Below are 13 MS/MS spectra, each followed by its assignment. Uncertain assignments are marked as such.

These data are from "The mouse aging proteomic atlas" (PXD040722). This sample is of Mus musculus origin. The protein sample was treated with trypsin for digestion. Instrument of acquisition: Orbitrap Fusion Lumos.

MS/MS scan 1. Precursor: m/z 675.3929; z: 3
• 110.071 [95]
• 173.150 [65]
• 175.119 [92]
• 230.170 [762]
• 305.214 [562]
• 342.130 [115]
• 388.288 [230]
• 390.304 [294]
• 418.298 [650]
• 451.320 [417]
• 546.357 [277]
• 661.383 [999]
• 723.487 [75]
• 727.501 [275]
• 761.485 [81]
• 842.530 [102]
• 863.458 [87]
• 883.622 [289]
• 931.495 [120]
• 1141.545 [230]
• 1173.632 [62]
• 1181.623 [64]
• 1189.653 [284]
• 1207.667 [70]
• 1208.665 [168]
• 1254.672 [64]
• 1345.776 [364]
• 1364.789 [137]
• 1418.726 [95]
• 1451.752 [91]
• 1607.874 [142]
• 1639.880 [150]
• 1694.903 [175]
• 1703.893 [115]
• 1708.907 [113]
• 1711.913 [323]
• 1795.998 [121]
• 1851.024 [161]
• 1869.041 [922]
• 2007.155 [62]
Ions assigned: -
Proposed peptide: not identified

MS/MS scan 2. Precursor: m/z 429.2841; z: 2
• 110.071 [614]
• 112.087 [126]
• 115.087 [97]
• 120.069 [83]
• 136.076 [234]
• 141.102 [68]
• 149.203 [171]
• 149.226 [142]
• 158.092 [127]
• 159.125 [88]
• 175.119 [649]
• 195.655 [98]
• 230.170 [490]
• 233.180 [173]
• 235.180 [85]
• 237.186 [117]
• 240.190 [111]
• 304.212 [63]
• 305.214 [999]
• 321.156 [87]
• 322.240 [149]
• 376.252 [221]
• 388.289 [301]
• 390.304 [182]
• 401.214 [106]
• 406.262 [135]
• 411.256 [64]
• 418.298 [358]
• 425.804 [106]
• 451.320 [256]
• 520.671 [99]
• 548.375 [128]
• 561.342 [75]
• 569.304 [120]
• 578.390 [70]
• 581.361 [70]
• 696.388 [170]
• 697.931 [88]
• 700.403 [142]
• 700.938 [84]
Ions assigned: -
Proposed peptide: none found

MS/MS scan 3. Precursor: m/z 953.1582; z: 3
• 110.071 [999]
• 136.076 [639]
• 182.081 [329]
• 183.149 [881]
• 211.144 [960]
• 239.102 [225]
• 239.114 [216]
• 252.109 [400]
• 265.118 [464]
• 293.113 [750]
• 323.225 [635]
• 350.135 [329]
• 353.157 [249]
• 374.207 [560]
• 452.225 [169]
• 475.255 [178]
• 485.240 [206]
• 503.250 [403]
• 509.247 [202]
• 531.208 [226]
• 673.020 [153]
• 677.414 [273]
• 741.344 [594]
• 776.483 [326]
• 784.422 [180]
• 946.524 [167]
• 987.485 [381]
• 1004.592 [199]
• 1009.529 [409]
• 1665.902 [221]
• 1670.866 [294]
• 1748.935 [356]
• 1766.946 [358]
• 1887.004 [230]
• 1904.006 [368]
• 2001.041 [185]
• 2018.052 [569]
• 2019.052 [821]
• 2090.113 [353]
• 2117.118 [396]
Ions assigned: -
Proposed peptide: unidentified

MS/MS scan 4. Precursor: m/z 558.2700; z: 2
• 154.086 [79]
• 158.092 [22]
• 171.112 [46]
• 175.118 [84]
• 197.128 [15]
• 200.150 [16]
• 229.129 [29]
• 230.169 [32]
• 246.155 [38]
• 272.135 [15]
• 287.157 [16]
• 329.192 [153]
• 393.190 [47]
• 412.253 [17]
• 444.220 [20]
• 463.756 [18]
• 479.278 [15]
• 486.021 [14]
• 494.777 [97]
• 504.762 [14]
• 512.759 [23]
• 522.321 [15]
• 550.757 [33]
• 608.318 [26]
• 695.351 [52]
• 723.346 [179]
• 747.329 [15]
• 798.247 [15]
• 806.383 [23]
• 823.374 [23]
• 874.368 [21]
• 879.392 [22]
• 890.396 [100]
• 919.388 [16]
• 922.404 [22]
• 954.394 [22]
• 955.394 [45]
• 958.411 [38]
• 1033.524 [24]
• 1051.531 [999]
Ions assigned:
723.346 b4
329.192 y3-CH4SO
175.118 y1
695.351 a4
393.190 y3
246.155 y2
229.129 y2-NH3
608.318 b3
806.383 b5-CH4SO
158.092 y1-NH3
444.220 y4-CH4SO
479.278 b2
Proposed peptide: [+304.2071]-SSEDM[+15.9949]AR
Match probability: 75%

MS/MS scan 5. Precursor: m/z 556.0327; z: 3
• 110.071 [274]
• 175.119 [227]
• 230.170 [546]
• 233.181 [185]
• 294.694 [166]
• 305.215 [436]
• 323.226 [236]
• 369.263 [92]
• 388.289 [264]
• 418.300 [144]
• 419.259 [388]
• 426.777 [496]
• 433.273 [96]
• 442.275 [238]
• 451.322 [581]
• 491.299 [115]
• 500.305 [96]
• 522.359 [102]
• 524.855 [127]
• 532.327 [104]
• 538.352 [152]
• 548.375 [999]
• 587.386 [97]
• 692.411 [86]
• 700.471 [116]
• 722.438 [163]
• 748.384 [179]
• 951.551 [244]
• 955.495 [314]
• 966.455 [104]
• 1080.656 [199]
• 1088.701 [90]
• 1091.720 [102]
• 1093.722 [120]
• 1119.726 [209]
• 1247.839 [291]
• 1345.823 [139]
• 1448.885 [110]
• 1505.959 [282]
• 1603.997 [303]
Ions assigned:
548.375 y2
451.322 y1
305.215 intact tag
419.259 b1
1247.839 y6
700.471 PGK[+304.2071]I internal
587.386 PGK[+304.2071] internal
Proposed peptide: [+304.2071]-NPGK[+304.2071]IPK[+304.2071]
Match probability: 45%

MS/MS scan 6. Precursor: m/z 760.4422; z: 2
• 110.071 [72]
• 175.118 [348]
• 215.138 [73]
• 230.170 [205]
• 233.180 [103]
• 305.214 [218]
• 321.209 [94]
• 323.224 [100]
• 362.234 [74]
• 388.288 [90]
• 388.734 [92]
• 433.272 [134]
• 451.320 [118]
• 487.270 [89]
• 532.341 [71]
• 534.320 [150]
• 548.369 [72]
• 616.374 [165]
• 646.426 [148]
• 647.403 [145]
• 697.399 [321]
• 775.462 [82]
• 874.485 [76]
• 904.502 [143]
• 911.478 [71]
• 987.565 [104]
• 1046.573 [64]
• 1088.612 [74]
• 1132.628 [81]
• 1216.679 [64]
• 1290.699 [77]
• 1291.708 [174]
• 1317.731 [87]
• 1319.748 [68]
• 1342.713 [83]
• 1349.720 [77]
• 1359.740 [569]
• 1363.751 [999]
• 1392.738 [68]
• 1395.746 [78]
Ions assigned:
175.118 y1
305.214 intact tag
616.374 y5
534.320 b3
647.403 b4
904.502 b6
433.272 b2
775.462 b5
362.234 b1
Proposed peptide: [+304.2071]-GATIQELNTIR
Match probability: 95%
Theoretical neutral mass: 1518.8690 Da
Source protein: Glycerate kinase (Glyctk, Q8QZY2)
Taxon: Mus musculus
Order not shown by the fragments: L7-I10

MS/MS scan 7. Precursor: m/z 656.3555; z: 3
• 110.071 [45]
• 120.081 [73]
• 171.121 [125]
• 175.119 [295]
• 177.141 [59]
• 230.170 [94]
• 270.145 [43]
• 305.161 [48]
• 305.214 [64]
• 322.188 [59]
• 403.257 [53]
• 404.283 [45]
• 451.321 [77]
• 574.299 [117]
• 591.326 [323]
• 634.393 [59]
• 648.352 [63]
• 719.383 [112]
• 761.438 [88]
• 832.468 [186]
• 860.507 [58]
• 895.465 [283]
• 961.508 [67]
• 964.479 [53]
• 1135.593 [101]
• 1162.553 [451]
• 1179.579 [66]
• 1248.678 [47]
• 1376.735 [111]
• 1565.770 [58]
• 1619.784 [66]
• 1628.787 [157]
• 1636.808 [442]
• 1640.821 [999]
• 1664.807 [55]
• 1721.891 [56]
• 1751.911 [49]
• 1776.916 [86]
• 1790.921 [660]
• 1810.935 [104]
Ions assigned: -
Proposed peptide: no confident match

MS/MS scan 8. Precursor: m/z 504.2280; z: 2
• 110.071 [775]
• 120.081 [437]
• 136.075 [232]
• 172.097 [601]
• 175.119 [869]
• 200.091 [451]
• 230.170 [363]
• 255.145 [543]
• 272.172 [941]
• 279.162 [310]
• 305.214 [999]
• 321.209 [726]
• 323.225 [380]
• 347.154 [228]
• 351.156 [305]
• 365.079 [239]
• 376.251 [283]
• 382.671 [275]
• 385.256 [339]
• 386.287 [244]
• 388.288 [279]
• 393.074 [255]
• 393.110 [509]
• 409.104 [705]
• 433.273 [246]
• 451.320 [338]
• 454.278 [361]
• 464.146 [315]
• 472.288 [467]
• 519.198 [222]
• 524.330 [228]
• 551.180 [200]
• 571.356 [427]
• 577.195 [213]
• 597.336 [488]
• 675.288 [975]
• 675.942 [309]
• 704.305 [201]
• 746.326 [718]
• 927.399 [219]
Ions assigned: -
Proposed peptide: no peptide assigned

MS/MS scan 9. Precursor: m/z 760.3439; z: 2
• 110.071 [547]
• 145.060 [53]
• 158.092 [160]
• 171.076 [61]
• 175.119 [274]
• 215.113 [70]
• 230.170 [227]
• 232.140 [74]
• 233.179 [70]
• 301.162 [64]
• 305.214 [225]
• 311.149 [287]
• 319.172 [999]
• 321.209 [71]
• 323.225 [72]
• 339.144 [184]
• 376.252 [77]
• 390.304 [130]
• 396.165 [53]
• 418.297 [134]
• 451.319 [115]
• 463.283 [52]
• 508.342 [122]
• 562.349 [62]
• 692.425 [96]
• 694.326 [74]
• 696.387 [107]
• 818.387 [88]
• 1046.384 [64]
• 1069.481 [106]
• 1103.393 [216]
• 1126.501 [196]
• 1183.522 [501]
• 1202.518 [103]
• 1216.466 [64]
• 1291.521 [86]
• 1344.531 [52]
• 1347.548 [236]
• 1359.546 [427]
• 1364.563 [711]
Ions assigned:
319.172 y3
175.119 y1
305.214 intact tag
158.092 y1-NH3
418.297 b1
390.304 a1
232.140 y2
215.113 y2-NH3
301.162 y3-H2O
562.349 b3
Proposed peptide: [+304.2071]-LGSSC[+45.9877]SGSGDSGR
Match probability: 75%

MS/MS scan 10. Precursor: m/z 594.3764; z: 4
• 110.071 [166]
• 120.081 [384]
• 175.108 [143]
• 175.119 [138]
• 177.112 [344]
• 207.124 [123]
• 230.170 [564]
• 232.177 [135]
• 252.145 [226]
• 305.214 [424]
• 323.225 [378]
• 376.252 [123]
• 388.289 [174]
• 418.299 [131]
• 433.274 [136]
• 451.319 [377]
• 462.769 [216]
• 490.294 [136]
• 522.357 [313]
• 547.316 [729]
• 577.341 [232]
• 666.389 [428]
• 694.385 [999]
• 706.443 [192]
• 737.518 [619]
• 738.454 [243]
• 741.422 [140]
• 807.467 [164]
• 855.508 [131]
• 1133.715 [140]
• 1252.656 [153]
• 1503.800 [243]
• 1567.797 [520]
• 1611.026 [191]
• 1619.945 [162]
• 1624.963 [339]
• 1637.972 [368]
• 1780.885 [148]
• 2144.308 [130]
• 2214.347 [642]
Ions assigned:
737.518 b1
305.214 intact tag
451.319 y1
1637.972 y10
522.357 y2
1133.715 b5
Proposed peptide: [+304.2071]-K[+304.2071]PALDK[+304.2071]TADAK[+304.2071]
Match probability: 70%

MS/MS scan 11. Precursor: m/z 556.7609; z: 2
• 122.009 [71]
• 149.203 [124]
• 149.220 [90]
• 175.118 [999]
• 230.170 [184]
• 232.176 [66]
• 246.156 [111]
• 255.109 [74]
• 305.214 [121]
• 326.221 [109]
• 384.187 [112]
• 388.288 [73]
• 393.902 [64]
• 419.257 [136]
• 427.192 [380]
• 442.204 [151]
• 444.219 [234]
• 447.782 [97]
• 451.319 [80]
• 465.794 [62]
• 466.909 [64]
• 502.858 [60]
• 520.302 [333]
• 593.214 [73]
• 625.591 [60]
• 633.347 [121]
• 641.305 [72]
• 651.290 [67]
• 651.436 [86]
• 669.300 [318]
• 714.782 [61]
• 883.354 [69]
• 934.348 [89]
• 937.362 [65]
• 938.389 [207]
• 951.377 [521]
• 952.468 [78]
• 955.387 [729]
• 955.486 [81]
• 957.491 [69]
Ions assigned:
175.118 y1
427.192 y4-NH3
520.302 b2
669.300 b3
444.219 y4
419.257 b1
305.214 intact tag
593.214 y5
641.305 a3
651.290 b3-H2O
Proposed peptide: [+304.2071]-NTC[+45.9877]PGDR
Match probability: 55%

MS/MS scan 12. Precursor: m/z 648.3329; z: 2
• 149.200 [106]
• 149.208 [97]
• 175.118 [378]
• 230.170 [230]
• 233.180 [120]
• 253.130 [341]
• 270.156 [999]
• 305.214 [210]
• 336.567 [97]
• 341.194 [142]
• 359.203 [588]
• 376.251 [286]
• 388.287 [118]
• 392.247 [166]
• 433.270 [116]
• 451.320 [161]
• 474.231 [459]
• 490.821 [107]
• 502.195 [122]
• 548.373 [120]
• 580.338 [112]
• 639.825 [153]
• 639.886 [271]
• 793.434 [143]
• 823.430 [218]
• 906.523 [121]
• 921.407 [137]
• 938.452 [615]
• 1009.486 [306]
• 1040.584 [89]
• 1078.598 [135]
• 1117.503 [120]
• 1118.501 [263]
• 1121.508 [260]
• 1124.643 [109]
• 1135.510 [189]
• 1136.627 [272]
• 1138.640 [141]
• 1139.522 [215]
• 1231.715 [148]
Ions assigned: -
Proposed peptide: unidentified

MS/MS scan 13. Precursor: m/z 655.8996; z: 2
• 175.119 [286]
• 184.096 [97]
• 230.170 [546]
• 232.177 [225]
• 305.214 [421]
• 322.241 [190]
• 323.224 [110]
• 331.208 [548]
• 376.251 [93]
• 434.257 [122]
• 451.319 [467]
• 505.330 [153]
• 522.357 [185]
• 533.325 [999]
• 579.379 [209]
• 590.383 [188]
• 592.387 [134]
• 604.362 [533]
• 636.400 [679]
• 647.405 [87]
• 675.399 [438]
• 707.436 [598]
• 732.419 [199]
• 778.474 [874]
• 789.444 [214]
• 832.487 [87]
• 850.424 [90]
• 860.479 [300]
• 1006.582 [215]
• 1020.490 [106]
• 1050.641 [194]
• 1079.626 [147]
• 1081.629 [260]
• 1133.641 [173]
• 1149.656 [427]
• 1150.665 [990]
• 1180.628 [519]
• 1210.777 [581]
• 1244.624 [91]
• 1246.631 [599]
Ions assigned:
707.436 y4
604.362 b3
451.319 y1
305.214 intact tag
860.479 b6
789.444 b5
579.379 y3
732.419 b4
522.357 y2
505.330 y2-NH3
832.487 a6
Proposed peptide: [+304.2071]-GLEQGAK[+304.2071]
Match probability: 50%